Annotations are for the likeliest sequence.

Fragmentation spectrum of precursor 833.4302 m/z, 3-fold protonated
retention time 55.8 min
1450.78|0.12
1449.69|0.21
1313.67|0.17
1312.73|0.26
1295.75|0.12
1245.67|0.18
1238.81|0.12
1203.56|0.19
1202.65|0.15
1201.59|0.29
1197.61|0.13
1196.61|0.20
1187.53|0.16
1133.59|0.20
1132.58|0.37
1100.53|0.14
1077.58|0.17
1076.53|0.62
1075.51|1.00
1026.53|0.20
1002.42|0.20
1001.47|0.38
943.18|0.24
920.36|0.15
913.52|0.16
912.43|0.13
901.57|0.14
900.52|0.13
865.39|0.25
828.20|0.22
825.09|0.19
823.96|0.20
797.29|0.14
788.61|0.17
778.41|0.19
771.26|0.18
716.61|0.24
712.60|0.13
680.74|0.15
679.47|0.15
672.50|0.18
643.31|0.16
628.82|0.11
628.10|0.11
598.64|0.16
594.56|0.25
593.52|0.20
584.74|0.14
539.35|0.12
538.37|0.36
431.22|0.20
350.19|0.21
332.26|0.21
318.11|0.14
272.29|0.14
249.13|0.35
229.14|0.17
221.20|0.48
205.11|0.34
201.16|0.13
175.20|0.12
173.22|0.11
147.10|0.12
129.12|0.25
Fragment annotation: 175.20 (y1+ +R); 778.41 (y7+); 865.39 (y8+ +S); 1075.51 (y10+ +PL); 538.37 (y10++); 1203.56 (y11+ +Q); 680.74 (y13++ +GV); 913.52 (b9+); 1026.53 (b10+ +I); 1196.61 (b12+ +LG); 1295.75 (b13+ +V); 712.60 (b14++ +Q); 1076.53 (y10+ isotope); 1197.61 (b12+ isotope)
Candidate: SKPDPEASTILGVQPLSGSQTTER
ID confidence: strong, 90%
Mods: none; Chemical formula: C105H176N30O40; Theoretical neutral mass: 2497.2660 Da; Matched intensity: 28%; Protein's organism: Mus musculus; Observed mass: 2497.269 Da; Order taken from the database: S1-T9, P15-L16, G18-E23

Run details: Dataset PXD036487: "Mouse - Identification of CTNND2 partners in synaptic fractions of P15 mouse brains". The sample was prepared from Mus musculus. The sample: strain: Swiss; material: brain synaptic membrane fraction; time: postnatal day 15. The digestion used trypsin. The peptide ions were fragmented by HCD; the mass spectrometer was Orbitrap Fusion. Expect fragment mass errors of up to 0.5 m/z.